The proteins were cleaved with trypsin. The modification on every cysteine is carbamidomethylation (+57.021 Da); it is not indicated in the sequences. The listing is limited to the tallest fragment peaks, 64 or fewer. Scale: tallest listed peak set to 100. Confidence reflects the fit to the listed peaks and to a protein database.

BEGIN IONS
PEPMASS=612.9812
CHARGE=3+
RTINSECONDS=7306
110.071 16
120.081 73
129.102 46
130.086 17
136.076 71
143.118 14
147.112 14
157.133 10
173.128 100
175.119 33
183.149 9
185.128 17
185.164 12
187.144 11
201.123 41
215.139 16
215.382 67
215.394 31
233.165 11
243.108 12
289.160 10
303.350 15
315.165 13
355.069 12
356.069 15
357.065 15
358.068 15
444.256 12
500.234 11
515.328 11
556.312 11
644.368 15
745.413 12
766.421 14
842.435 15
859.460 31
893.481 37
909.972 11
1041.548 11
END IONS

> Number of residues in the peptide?
Number of residues: 16.

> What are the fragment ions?
| m/z | ion |
|---|---|
| 136.076 | immonium Y |
| 173.128 | a2+ |
| 175.119 | y1+ |
| 201.123 | b2+ |
| 243.108 | internal NAG |
| 289.160 | y2+ |
| 315.165 | b3+ |
| 515.328 | y4+ |
| 556.312 | b6+ |
| 644.368 | y5+ |
| 745.413 | y6+ |
| 842.435 | y7-NH3+ |
| 859.460 | y7+ |

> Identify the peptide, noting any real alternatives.
TVNAGIYCVNTELLNR - confident

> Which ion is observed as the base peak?
The peak at m/z 173.128 is assigned to a2+, which represents the first 2 residues (TV), charge 1+, minus CO.

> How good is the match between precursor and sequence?
Error in ppm: +1.0 (calculated m/z 612.9806).

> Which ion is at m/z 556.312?
The annotation at m/z 556.312 is b6+, which stands for the first 6 residues (TVNAGI), charge 1+.

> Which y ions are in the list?
y1, y2, y4, y5, y6 and y7.